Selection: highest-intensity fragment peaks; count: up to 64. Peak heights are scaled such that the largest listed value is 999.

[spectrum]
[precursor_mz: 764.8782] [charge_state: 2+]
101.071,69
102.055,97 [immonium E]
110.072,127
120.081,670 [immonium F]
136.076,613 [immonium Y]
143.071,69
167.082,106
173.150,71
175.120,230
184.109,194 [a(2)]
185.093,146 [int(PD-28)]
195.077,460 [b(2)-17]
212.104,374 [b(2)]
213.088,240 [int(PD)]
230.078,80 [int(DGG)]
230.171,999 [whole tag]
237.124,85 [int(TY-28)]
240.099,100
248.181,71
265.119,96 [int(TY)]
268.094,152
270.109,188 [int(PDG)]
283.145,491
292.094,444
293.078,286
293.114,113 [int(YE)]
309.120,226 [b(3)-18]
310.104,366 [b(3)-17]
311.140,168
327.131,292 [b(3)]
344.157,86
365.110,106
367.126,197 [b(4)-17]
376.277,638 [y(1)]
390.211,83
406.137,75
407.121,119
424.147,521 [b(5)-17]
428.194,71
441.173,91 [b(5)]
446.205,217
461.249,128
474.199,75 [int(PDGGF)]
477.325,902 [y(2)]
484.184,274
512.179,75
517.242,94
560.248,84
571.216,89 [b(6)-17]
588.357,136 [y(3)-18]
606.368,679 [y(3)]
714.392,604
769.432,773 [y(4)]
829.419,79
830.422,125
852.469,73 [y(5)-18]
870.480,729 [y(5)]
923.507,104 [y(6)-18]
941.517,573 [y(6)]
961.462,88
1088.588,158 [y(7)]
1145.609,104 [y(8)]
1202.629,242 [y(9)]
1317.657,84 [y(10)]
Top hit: NPDGGFATYETK[TMT6plex] (99%)
Modifications: a TMT 6/10/11-plex tag on K12
Chemical formula: C65[13C]4H102N15[15N]O23
Theoretical neutral mass: 1527.7408 Da
Mass error: +0.7 ppm
Matched intensity: 71%
Protein's organism: Homo sapiens
Observed mass: 1527.742 Da

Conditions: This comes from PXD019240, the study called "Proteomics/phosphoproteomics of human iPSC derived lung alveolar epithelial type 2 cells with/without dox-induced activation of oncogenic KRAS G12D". organism=Homo sapiens. Conditions of this sample: strain: iPSC line with NKX2-1 GFP and SFTPC tdTomato reporters; material: iPSC-derived alveolar epithelial type 2 cells; genotype: doxycycline-inducible KRAS G12D in AAVS1; extract: whole proteome; tmt mix: doxycycline vs vehicle. Proteolysis was carried out with trypsin. The experiment used Q Exactive HF-X as its mass spectrometer. Charge deconvolution was applied to those fragments whose charge was readable.